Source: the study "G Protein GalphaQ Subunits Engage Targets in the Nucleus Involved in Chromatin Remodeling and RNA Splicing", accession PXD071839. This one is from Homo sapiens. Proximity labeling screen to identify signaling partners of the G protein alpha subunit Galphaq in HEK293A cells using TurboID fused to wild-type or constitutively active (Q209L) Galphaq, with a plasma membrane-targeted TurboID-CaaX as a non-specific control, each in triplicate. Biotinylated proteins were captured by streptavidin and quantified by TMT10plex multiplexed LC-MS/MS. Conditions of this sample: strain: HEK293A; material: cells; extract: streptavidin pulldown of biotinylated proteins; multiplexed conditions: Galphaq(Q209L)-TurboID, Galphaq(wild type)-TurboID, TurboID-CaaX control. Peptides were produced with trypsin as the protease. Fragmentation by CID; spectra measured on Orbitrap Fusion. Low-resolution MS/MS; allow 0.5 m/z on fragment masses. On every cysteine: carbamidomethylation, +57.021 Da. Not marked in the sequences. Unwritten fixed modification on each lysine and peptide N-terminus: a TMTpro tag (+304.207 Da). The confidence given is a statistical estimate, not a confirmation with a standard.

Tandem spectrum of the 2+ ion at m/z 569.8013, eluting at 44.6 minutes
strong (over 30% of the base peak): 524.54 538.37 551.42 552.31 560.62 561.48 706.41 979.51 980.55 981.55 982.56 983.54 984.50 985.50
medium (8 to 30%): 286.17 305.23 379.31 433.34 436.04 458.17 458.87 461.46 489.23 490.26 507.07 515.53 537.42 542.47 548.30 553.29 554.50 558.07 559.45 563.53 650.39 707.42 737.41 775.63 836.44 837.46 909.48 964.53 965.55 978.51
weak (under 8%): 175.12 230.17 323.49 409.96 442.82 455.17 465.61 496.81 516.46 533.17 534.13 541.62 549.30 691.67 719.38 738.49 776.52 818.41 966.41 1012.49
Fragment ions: 175.12 is y1, 286.17 is y2-NH3, 433.34 is b1, 489.23 is y4, 490.26 is b2, 560.62 is precursor-H2O++, 650.39 is b3, 706.41 is y6, 707.42 is y6 isotope, 719.38 is b4-H2O, 737.41 is b4, 738.49 is b4 isotope, 818.41 is b5-H2O, 836.44 is b5, 837.46 is b5 isotope, 964.53 is b6, 965.55 is b6 isotope
Candidate peptides: {"QGCSVQR": "98%"}
PTMs: only the fixed ones; Formula: C39[13C]7H80N14[15N]2O15S; Calculated monoisotopic mass: 1137.5885 Da; Matched intensity: 21%; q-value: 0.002; From protein: Protein FAM83B (FAM83B, Q5T0W9); Position in protein: 195-201; Taxon: Homo sapiens; Observed mass: 1137.588 Da; Residues whose order the peaks leave open: none